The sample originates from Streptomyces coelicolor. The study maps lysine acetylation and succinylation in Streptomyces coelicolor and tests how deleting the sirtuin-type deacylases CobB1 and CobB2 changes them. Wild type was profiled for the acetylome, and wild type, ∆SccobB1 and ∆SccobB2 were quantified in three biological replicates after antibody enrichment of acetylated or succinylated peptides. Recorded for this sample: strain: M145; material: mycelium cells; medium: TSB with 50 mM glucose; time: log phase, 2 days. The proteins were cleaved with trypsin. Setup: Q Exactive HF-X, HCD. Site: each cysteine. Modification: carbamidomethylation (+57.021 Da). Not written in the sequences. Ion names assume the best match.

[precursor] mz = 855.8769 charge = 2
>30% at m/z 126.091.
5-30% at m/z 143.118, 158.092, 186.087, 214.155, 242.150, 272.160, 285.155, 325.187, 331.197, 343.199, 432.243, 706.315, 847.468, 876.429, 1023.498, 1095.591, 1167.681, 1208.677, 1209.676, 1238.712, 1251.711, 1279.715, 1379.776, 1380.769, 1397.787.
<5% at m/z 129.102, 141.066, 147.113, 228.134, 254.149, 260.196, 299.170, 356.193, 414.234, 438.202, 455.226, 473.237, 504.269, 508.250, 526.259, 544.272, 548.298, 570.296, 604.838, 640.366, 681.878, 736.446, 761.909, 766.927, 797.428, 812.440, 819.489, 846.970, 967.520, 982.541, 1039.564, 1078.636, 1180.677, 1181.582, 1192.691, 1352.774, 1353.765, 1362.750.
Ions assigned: immonium K(ac)-NH3 (126.091) | y1-H2O (129.102) | immonium K(ac) (143.118) | y1 (147.113) | a2 (158.092) | b2 (186.087) | y2 (260.196) | y4 (504.269) | y7 (876.429) | y8 (1023.498)
Call: NANDDGTFK[+42.0106]SDDELK
Reliability: high
Could also be: none
Molecular formula: C70H107N19O31 | Measured neutral mass: 1709.739 Da